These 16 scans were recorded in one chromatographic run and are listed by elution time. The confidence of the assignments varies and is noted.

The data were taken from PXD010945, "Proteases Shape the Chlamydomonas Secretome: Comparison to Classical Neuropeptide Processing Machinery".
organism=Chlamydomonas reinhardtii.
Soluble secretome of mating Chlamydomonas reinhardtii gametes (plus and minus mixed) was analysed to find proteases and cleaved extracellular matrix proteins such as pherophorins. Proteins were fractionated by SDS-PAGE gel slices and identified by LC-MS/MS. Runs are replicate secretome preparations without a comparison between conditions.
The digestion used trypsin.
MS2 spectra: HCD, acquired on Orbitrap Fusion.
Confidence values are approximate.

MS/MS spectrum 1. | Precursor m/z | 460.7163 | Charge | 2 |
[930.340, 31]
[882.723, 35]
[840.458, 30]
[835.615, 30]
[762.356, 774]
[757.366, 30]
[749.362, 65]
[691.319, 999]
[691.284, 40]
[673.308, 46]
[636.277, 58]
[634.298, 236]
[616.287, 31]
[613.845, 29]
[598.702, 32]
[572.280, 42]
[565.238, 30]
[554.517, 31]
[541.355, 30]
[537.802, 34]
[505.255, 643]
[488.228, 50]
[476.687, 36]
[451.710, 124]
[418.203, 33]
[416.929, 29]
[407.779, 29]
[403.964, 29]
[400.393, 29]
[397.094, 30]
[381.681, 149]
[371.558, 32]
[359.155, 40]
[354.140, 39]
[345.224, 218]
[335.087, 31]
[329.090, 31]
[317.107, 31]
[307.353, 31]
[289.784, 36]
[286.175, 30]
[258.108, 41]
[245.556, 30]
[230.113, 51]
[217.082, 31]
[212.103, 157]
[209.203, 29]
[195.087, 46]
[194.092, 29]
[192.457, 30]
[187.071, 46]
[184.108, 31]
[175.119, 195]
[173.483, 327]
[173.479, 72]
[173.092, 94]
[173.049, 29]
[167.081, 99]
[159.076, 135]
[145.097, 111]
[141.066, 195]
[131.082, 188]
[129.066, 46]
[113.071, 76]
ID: GTAGEC[Carbamidomethyl]GLR (99%)
Modified residues: carbamidomethylation on C6
Precursor error: -0.1 ppm
Backbone bonds with an ion: 6 of 8
Precursor neutral mass: 919.418 Da
Peak assignments:
* 129.07 = internal-AG
* 131.08 = a2
* 141.07 = b2-H2O
* 145.10 = internal-TA-CO
* 159.08 = b2
* 173.09 = internal-TA
* 175.12 = y1
* 187.07 = internal-GE
* 212.10 = b3-H2O
* 230.11 = b3
* 258.11 = internal-AGE
* 345.22 = y3
* 359.16 = internal-TAGE
* 381.68 = y7 2+
* 451.71 = precursor-H2O 2+
* 488.23 = y4-NH3
* 505.26 = y4
* 616.29 = y5-H2O
* 634.30 = y5
* 673.31 = y6-H2O
* 691.32 = y6
* 762.36 = y7

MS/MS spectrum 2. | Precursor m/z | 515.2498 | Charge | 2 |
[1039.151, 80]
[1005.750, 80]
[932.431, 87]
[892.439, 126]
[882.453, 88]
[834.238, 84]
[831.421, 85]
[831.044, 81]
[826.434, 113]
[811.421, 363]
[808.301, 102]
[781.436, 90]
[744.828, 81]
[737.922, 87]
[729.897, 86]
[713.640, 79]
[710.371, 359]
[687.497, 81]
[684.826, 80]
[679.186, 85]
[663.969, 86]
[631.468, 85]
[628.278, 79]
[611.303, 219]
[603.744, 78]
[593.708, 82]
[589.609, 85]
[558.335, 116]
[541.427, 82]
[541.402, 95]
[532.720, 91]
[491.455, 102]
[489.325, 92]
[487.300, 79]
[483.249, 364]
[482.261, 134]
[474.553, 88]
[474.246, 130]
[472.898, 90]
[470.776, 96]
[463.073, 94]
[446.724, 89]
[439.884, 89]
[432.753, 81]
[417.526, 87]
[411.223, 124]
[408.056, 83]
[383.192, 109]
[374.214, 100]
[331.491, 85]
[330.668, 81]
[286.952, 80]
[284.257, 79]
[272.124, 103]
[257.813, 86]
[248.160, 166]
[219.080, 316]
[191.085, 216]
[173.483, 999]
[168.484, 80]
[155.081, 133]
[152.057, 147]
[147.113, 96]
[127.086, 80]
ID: M[Oxidation]ATVEAYTK (99%)
Modified residues: oxidation on M1
Precursor error: +0.2 ppm
Backbone bonds with an ion: 8 of 8
Precursor neutral mass: 1028.485 Da
Peak assignments:
* 147.11 = y1
* 155.08 = b2-CH4SO
* 191.09 = a2
* 219.08 = b2
* 248.16 = y2
* 411.22 = y3
* 482.26 = y4
* 483.25 = precursor-CH4SO 2+
* 611.30 = y5
* 710.37 = y6
* 811.42 = y7
* 882.45 = y8

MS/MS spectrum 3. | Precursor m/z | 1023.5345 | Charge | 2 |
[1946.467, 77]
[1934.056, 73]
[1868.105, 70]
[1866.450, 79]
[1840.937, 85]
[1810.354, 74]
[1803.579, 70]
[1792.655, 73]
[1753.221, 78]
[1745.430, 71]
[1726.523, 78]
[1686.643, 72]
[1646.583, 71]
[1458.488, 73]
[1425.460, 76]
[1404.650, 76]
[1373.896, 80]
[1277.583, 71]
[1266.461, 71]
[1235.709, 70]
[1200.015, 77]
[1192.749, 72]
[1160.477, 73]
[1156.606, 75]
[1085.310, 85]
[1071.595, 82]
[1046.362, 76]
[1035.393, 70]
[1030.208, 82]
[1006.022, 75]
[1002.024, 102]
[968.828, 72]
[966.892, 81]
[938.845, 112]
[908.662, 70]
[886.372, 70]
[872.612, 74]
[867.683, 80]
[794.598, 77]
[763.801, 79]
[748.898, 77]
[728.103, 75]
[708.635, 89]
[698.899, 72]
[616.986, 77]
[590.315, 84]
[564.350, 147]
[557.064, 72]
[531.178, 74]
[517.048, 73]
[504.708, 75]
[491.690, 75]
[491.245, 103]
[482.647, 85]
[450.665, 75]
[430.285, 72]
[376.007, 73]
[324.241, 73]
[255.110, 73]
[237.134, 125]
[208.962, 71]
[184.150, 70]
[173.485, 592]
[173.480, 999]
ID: VHTILISTQHNPDVTNEK (60%)
Precursor neutral mass: 2045.054 Da
Peak assignments:
* 237.13 = b2
* 491.25 = y4
* 564.35 = b5
* 590.32 = y5

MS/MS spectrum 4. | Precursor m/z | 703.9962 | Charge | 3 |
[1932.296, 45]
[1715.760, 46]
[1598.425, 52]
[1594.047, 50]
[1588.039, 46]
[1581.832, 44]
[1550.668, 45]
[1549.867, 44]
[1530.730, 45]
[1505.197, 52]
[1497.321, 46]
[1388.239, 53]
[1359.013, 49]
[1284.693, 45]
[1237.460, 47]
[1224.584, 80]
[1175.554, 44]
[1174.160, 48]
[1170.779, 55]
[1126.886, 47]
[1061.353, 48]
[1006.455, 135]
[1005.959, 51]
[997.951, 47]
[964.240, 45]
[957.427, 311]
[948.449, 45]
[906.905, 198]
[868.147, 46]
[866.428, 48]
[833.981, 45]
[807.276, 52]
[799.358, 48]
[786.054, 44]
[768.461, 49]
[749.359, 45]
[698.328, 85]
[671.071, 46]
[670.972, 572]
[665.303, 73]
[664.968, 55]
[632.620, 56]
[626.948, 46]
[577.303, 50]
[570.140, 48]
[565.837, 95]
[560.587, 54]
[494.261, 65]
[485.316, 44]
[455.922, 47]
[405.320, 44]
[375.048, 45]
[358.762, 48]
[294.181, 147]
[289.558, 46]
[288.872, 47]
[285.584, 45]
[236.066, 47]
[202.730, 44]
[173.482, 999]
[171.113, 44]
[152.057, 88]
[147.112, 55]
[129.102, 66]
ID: VPTGSDGGAGSPNKFEDAEFK (90%)
Modified residues: none
Precursor error: +0.8 ppm
Backbone bonds with an ion: 8 of 20
Organism: Chlamydomonas reinhardtii
Precursor neutral mass: 2108.967 Da
Peak assignments:
* 129.10 = y1-H2O
* 147.11 = y1
* 294.18 = y2
* 494.26 = y4
* 670.97 = y20 3+
* 799.36 = b10
* 906.91 = y18 2+
* 957.43 = y19 2+
* 1005.96 = y20 2+
* 1224.58 = y10

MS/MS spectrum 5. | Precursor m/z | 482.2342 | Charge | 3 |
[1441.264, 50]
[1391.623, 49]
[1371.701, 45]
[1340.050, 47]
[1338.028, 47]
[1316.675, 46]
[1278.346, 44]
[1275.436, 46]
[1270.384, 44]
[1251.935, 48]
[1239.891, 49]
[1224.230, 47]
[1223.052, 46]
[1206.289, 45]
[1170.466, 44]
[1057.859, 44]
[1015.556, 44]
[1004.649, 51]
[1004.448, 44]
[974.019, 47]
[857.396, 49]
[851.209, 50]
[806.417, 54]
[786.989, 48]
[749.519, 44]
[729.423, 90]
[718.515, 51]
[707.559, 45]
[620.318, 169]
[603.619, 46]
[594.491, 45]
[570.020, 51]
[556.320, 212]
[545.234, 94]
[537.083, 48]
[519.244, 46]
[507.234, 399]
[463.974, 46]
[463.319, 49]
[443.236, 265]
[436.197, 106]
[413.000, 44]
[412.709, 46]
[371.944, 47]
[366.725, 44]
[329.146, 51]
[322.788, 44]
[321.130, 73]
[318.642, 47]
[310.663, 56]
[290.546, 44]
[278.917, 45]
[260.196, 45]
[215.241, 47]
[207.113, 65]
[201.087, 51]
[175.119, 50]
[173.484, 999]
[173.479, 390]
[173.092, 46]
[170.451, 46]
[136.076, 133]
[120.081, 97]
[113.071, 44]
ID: AEQFYSVIANM[Oxidation]R (99%)
Modified residues: oxidation on M11
Precursor error: -0.6 ppm
Backbone bonds with an ion: 7 of 11
Organism: Chlamydomonas reinhardtii
Precursor neutral mass: 1443.681 Da
Peak assignments:
* 120.08 = imm. F
* 136.08 = imm. Y
* 173.09 = a2
* 175.12 = y1
* 201.09 = b2
* 310.66 = y5 2+
* 329.15 = b3
* 436.20 = y3
* 443.24 = y4-CH4SO
* 507.23 = y4
* 556.32 = y5-CH4SO
* 620.32 = y5
* 806.42 = y7

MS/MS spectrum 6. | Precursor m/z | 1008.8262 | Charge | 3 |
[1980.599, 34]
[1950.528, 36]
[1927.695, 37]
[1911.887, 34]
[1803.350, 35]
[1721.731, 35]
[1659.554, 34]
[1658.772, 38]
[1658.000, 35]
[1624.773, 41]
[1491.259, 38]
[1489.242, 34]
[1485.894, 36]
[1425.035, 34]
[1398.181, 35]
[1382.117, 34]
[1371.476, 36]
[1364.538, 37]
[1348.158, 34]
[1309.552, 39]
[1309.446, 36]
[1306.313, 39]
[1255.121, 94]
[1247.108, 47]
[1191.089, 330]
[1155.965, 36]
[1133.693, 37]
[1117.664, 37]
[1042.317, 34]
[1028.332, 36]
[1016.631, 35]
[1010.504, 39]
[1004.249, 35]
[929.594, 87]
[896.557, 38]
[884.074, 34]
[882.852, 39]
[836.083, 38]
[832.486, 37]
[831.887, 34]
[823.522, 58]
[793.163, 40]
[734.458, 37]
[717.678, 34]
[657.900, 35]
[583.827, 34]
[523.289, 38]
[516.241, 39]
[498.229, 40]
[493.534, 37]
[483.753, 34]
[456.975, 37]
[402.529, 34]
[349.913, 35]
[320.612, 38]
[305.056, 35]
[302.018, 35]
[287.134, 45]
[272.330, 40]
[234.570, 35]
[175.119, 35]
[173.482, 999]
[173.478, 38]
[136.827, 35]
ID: TQTNAQPTYANIERPGVGVGEFTTSTER (60%)
Precursor neutral mass: 3023.457 Da
Peak assignments:
* 175.12 = y1
* 287.13 = y2-NH3
* 498.23 = b5-H2O
* 516.24 = b5
* 1010.50 = y19 2+
* 1191.09 = y22 2+
* 1255.12 = y23 2+
* 1398.18 = y26 2+

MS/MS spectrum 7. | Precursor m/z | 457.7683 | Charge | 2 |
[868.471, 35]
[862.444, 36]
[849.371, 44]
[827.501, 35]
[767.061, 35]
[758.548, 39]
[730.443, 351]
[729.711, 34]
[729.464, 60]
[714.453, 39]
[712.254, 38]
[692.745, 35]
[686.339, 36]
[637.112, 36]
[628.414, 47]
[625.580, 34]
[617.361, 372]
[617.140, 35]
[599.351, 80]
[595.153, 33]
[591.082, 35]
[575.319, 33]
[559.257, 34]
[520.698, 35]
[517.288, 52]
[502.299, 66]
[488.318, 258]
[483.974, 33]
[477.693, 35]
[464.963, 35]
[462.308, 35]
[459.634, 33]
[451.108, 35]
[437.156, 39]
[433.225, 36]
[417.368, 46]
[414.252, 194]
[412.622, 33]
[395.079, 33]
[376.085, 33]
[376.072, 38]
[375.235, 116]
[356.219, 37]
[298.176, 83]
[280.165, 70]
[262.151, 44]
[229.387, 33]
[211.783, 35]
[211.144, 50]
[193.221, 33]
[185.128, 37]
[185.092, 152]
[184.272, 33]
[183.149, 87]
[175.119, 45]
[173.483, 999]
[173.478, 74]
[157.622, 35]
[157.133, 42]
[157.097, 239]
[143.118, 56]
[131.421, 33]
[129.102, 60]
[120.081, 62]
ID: SPLELLSR (99%)
Modified residues: none
Precursor error: -1.3 ppm
Backbone bonds with an ion: 7 of 7
Organism: Chlamydomonas reinhardtii
Precursor neutral mass: 913.522 Da
Peak assignments:
* 157.10 = a2
* 175.12 = y1
* 183.15 = internal-PL-CO
* 185.09 = b2
* 211.14 = internal-PL
* 262.15 = y2
* 280.17 = b3-H2O
* 298.18 = b3
* 356.22 = internal-LEL
* 375.24 = y3
* 414.25 = y7 2+
* 488.32 = y4
* 599.35 = y5-H2O
* 617.36 = y5
* 730.44 = y6
* 827.50 = y7

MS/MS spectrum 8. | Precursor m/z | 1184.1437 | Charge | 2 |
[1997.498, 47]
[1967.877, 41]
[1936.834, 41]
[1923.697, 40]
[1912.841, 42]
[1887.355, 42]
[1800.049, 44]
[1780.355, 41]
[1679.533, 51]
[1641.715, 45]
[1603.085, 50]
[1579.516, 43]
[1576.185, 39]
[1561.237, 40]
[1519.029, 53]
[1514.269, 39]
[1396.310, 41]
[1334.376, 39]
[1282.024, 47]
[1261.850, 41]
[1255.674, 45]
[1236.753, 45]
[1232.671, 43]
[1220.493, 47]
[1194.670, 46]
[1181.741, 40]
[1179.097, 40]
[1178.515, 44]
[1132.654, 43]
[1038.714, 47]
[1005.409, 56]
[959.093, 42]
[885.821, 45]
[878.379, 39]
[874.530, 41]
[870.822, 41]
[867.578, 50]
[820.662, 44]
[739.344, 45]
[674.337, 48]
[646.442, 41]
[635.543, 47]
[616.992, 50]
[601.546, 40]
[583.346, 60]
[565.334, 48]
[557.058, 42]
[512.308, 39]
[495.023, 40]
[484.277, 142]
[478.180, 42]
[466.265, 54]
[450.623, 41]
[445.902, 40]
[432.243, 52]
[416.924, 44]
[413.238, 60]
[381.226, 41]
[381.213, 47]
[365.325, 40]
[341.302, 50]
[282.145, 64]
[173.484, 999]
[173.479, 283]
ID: VPTTLAPTQGSTVVQQDLVVEGK (60%)
Precursor neutral mass: 2366.273 Da
Peak assignments:
* 381.21 = b4-H2O
* 432.24 = y4
* 512.31 = b5
* 565.33 = b6-H2O
* 583.35 = b6

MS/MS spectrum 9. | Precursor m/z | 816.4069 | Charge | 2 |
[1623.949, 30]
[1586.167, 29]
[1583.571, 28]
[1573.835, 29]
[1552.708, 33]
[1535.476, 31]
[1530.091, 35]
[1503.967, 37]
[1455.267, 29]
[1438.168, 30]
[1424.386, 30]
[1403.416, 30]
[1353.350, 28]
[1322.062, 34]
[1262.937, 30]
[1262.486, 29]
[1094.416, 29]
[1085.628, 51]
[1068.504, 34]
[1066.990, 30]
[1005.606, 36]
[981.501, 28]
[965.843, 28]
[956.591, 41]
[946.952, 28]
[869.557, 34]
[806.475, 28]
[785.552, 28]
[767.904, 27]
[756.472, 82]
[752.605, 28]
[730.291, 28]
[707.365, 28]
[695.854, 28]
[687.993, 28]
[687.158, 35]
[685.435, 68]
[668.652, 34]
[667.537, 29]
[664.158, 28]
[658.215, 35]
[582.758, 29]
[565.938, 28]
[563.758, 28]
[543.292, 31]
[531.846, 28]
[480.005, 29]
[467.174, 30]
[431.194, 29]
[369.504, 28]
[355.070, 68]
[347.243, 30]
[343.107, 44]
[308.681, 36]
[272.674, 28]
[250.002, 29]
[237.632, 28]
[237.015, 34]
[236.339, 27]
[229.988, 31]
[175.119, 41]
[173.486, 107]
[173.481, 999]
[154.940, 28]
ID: EAC[Carbamidomethyl]GEESLAGVQLLR (90%)
Modified residues: carbamidomethylation on C3
Precursor error: +0.5 ppm
Backbone bonds with an ion: 6 of 14
Organism: Chlamydomonas reinhardtii
Precursor neutral mass: 1630.799 Da
Peak assignments:
* 175.12 = y1
* 343.11 = b3-H2O
* 658.22 = b6-H2O
* 685.44 = y6
* 707.37 = y13-H2O 2+
* 756.47 = y7
* 869.56 = y8
* 956.59 = y9
* 1085.63 = y10

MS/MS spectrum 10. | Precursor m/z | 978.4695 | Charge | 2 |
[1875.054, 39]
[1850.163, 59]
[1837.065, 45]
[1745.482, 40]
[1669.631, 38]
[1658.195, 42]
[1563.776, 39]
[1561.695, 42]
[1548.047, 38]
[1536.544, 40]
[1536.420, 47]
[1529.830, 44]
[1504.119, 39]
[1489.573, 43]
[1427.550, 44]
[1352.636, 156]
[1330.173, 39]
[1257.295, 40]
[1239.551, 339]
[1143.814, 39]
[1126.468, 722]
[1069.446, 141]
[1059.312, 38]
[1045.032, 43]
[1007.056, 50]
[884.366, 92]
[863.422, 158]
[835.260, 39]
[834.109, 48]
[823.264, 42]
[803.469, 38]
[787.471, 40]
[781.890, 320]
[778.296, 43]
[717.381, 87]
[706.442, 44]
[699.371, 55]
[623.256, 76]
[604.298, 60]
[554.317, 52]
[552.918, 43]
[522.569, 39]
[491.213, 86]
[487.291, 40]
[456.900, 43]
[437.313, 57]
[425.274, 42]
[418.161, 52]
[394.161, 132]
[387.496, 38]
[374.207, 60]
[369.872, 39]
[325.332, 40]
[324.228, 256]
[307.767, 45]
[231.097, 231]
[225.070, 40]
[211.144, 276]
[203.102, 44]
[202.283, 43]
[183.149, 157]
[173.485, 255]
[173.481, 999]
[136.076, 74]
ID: TEYPIIIGGQNFGC[Carbamidomethyl]GSSR (99%)
Modified residues: carbamidomethylation on C14
Precursor error: +1.9 ppm
Backbone bonds with an ion: 9 of 17
Precursor neutral mass: 1954.924 Da
Peak assignments:
* 136.08 = imm. Y
* 183.15 = internal-PI-CO
* 203.10 = a2
* 211.14 = internal-PI
* 231.10 = b2
* 324.23 = internal-PII
* 374.21 = internal-YPI
* 394.16 = b3
* 437.31 = internal-PIII
* 487.29 = internal-YPII
* 491.21 = b4
* 604.30 = b5
* 623.26 = y6
* 699.37 = b6-H2O
* 717.38 = b6
* 781.89 = y15 2+
* 863.42 = y16 2+
* 884.37 = y8
* 1069.45 = y10
* 1126.47 = y11
* 1239.55 = y12
* 1352.64 = y13

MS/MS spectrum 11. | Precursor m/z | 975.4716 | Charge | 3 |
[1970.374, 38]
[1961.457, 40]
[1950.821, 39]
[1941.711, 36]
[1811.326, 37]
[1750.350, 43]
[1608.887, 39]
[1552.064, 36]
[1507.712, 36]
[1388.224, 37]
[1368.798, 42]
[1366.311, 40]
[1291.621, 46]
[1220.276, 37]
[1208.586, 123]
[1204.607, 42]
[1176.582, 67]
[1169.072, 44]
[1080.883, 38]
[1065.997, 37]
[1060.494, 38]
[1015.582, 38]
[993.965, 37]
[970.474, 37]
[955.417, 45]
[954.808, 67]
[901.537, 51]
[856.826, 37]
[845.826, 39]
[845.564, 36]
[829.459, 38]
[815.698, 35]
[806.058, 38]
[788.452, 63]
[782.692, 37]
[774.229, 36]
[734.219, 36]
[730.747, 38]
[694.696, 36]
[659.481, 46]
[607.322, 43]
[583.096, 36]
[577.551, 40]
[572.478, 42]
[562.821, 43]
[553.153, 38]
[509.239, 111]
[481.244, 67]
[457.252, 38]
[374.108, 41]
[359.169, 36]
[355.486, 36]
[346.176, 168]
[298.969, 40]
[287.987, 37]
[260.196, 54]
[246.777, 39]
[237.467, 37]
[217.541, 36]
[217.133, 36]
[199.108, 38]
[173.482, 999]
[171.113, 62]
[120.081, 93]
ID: TPFYPM[Oxidation]M[Oxidation]PGHQLAEYNNLESAAAVIK (90%)
Modified residues: oxidation on M6 and oxidation on M7
Precursor error: +1.5 ppm
Backbone bonds with an ion: 7 of 25
Organism: Chlamydomonas reinhardtii
Precursor neutral mass: 2923.393 Da
Peak assignments:
* 120.08 = imm. F
* 171.11 = a2
* 199.11 = b2
* 260.20 = y2
* 346.18 = b3
* 481.24 = a4
* 509.24 = b4
* 788.45 = y8
* 901.54 = y9
* 955.42 = b16 2+
* 1015.58 = y10
* 1176.58 = y22-CH4SO 2+
* 1208.59 = y22 2+

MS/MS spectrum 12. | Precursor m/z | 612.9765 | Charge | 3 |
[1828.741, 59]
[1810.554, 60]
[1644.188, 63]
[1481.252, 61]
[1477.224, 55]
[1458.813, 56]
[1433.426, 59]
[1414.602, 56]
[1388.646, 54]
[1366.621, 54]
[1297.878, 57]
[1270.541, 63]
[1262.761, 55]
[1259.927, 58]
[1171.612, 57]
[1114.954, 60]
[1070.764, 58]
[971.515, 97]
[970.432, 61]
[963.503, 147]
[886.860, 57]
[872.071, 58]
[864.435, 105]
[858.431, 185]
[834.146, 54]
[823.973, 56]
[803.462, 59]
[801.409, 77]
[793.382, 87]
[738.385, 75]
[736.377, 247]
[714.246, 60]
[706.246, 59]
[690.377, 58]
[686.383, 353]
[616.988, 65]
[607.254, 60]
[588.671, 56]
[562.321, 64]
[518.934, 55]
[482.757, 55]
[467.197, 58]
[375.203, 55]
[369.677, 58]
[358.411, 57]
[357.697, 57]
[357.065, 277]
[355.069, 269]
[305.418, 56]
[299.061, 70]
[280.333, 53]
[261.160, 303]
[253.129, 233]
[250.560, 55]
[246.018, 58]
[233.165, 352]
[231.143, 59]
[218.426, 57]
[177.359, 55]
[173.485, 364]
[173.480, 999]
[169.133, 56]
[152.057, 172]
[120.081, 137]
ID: M[Oxidation]TFASAIQIGDPVSIDR (90%)
Modified residues: oxidation on M1
Precursor error: -0.6 ppm
Backbone bonds with an ion: 5 of 16
Organism: Chlamydomonas reinhardtii
Precursor neutral mass: 1835.908 Da
Peak assignments:
* 120.08 = imm. F
* 467.20 = b4
* 607.25 = b6-H2O
* 686.38 = y6
* 801.41 = y7
* 858.43 = y8
* 971.52 = y9

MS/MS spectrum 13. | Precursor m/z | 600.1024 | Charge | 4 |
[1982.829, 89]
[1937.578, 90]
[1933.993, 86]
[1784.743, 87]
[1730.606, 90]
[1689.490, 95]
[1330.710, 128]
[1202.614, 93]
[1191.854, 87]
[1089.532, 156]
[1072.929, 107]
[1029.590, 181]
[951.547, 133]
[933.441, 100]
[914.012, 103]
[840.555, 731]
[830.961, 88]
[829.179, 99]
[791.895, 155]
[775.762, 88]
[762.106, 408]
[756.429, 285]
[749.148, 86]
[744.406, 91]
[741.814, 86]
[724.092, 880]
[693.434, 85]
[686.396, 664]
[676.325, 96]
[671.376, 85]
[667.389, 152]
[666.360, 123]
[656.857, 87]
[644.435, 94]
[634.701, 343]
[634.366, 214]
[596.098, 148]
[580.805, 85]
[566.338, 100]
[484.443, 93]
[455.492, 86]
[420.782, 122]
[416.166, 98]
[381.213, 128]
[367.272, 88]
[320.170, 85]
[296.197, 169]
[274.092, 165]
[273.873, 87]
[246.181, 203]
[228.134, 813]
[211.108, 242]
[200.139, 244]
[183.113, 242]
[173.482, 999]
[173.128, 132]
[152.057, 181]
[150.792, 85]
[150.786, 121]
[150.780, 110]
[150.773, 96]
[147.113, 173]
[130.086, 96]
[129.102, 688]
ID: LNLGVGAYRDEQLKPVVLSVVK (90%)
Modified residues: none
Precursor error: +0.6 ppm
Backbone bonds with an ion: 10 of 21
Organism: Chlamydomonas reinhardtii
Precursor neutral mass: 2396.380 Da
Peak assignments:
* 129.10 = y1-H2O
* 130.09 = y1-NH3
* 147.11 = y1
* 173.13 = y3 2+
* 200.14 = a2
* 211.11 = b2-NH3
* 228.13 = b2
* 246.18 = y2
* 296.20 = internal-PVV
* 320.17 = internal-YR
* 381.21 = b4-NH3
* 420.78 = y8 2+
* 634.37 = y17 3+
* 634.70 = y17 3+ 13C
* 644.44 = y6
* 667.39 = y18 3+
* 686.40 = y19 3+
* 724.09 = y20 3+
* 762.11 = y21 3+
* 840.56 = y8

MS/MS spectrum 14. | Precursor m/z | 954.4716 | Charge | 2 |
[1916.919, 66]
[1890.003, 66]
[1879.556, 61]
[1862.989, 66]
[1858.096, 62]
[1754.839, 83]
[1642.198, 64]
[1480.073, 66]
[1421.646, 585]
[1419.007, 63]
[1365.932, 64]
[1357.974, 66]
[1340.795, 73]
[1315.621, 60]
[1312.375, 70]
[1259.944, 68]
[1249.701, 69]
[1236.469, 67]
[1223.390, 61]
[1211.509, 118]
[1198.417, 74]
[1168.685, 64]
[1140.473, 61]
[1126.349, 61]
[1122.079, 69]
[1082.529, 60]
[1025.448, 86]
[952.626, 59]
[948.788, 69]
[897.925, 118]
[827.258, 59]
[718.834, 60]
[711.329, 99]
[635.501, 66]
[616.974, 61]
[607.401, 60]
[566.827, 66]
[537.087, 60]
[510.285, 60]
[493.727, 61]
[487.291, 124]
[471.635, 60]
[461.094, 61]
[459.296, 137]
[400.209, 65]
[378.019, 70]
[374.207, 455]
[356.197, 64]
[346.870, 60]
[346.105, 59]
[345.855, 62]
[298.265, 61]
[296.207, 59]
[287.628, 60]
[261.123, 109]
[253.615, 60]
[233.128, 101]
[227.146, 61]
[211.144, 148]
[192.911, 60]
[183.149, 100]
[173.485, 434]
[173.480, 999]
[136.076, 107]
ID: LPYLPLADAYVC[Carbamidomethyl]ENGGR (90%)
Modified residues: carbamidomethylation on C12
Precursor error: +2.1 ppm
Backbone bonds with an ion: 7 of 16
Organism: Chlamydomonas reinhardtii
Precursor neutral mass: 1906.929 Da
Peak assignments:
* 136.08 = imm. Y
* 183.15 = a2
* 211.14 = b2
* 356.20 = b3-H2O
* 374.21 = b3
* 459.30 = a4
* 487.29 = b4
* 711.33 = y13 2+
* 897.93 = y16 2+
* 1025.45 = y9
* 1140.47 = y10
* 1211.51 = y11
* 1421.65 = y13

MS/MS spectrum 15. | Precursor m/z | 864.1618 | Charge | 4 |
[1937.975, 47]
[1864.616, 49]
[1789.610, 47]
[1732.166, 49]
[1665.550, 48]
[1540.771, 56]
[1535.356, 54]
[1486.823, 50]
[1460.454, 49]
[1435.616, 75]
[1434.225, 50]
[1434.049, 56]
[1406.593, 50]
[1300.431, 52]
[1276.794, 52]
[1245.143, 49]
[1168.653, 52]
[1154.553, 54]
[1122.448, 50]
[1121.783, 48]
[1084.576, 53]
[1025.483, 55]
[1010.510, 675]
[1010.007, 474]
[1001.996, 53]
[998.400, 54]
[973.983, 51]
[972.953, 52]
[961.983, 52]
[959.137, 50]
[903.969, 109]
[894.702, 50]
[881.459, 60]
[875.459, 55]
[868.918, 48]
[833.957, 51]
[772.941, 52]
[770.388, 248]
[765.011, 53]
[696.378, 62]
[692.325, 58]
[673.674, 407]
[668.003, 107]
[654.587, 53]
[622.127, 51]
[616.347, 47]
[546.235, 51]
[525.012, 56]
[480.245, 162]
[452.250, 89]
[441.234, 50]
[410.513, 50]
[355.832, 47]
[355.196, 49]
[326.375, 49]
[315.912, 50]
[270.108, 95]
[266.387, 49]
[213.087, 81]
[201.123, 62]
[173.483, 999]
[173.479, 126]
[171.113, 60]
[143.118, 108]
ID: AVTDKFDLEDDGEPDGPIPDFWLNALANHNK (60%)
Precursor neutral mass: 3452.618 Da
Peak assignments:
* 143.12 = a2
* 171.11 = b2
* 270.11 = internal-PDG
* 441.23 = y8 2+
* 480.25 = internal-PDGPI
* 546.24 = internal-PDFW
* 673.67 = y18 3+
* 696.38 = y6
* 770.39 = y13 2+
* 875.46 = y15 2+
* 881.46 = y8
* 903.97 = y16 2+
* 1010.01 = y18 2+
* 1010.51 = y18 2+ 13C
* 1435.62 = b13

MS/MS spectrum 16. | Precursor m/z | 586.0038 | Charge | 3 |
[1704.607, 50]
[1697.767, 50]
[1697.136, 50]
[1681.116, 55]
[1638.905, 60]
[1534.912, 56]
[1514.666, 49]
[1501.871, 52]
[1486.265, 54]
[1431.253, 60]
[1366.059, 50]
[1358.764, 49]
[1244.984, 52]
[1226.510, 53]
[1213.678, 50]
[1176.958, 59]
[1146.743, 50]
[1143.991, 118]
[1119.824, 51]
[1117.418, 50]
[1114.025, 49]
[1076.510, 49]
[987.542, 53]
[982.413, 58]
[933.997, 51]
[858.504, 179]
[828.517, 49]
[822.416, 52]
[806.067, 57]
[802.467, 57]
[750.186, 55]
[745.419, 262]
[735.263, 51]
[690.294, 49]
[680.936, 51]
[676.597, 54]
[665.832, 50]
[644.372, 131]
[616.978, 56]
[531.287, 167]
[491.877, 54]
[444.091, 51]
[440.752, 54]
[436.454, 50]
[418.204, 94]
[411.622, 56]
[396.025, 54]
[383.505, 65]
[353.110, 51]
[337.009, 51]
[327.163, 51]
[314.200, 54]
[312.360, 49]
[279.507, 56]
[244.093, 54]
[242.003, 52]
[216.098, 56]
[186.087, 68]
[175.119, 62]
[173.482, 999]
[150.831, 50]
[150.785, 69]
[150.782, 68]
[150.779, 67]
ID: ANSAILNTLLTLINER (90%)
Modified residues: none
Precursor error: +0.3 ppm
Backbone bonds with an ion: 7 of 15
Organism: Chlamydomonas reinhardtii
Precursor neutral mass: 1754.990 Da
Peak assignments:
* 175.12 = y1
* 186.09 = b2
* 418.20 = y3
* 531.29 = y4
* 644.37 = y5
* 745.42 = y6
* 858.50 = y7